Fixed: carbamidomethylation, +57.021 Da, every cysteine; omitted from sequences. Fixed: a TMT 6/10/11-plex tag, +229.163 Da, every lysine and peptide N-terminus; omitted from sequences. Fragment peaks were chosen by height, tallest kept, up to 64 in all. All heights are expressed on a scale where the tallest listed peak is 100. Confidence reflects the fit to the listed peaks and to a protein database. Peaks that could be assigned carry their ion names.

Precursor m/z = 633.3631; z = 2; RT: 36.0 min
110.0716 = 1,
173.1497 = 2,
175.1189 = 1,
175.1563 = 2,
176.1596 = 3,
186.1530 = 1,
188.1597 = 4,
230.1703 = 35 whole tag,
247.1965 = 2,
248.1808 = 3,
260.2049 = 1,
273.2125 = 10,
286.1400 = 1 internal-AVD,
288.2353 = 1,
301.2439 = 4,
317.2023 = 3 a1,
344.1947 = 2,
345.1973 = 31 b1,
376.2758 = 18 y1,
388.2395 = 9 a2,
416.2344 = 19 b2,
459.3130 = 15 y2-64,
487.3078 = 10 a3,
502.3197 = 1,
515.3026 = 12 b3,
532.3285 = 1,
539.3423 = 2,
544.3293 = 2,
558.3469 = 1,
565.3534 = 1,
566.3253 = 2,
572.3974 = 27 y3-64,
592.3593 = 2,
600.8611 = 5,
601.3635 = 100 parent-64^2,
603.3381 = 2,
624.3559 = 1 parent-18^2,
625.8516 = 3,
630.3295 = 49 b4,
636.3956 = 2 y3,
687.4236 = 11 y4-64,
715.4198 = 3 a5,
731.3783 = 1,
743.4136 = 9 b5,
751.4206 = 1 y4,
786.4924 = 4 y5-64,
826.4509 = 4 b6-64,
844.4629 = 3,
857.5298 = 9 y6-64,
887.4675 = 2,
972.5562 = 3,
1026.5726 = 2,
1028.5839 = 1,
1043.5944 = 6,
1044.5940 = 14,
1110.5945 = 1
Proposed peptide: DAVDLM(+15.99)K, probability 0.99
Elemental formula: C49[13C]8H98N10[15N]2O17S
Cleavages seen: 6 of 6
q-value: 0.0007
Protein match: Serine hydrolase BPHL (Bphl, Q8R164)
Protein positions: 120-126

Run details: The specimen is from Mus musculus. Recorded for this sample: strain: C57BL/6 background; material: tibialis anterior muscle; health: mixed: healthy and Duchenne muscular dystrophy models; time: 16 weeks of age; multiplexed genotypes: wild type, mdx, mdx52 (3 mice each); fraction: IEF fraction 25. Proteolysis: trypsin. The fragmentation method was HCD, and the measurements were made on Q Exactive.